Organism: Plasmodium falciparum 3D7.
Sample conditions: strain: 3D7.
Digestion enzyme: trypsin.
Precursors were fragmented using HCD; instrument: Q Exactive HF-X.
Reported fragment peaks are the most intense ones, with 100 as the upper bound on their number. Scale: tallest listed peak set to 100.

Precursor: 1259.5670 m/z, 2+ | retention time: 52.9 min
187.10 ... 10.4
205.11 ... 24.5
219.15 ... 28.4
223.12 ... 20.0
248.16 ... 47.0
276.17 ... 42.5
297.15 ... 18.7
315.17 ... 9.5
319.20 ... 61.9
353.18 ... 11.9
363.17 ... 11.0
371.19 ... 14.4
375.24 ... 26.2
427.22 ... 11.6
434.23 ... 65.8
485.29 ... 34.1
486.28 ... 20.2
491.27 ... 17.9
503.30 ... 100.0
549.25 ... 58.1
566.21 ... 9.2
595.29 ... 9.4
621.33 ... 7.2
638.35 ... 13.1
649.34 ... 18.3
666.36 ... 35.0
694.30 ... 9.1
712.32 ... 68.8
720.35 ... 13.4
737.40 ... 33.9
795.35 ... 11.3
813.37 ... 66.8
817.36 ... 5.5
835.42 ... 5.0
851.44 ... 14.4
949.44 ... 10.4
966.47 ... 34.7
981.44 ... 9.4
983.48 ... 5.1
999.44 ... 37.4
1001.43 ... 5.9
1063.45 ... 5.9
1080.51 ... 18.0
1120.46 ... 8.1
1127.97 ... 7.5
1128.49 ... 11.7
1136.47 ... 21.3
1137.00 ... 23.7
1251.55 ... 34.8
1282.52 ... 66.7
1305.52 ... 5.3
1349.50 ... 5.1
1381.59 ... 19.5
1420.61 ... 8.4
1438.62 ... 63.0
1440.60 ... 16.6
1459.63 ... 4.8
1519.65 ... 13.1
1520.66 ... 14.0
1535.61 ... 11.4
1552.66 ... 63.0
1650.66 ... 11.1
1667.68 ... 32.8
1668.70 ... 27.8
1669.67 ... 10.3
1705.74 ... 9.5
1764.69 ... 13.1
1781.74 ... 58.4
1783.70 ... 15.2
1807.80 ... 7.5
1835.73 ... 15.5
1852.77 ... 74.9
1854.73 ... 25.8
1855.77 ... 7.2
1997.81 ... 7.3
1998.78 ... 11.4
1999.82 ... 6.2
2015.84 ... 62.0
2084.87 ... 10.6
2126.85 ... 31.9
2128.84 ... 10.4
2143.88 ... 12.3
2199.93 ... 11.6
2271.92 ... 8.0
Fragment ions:
a2	219.15
y2	248.16
FK internal	276.17
y3	319.20
QYA internal	363.17
b3	375.24
y4	434.23
b4-H2O	485.29
b4-NH3	486.28
KQYA internal	491.27
b4	503.30
y5	549.25
b5-NH3	649.34
b5	666.36
y6-H2O	694.30
y6	712.32
b6	737.40
y7-H2O	795.35
y7	813.37
b7	851.44
b8-NH3	949.44
b8	966.47
y8-H2O	981.44
y8	999.44
y19-H2O(2+)	1063.45
b9	1080.51
y20-NH3(2+)	1127.97
y9	1128.49
y11	1282.52
y12	1381.59
y13-H2O	1420.61
y13	1438.62
y14	1552.66
y15-NH3	1650.66
y15	1667.68
b15	1705.74
y16-NH3	1764.69
y16	1781.74
y17-NH3	1835.73
y17	1852.77
y18-H2O	1997.81
y18-NH3	1998.78
y18	2015.84
y19-NH3	2126.85
y19	2143.88
b19	2199.93
Proposed sequence: VFKQYANDNGVD(-18.01)GEWTYDDATK, leaning; else VFKQYANDNGVDGE(-18.01)WTYDDATK, doubtful
From protein: Immunoglobulin G-binding protein G (spg, P06654) | Species: Streptococcus sp.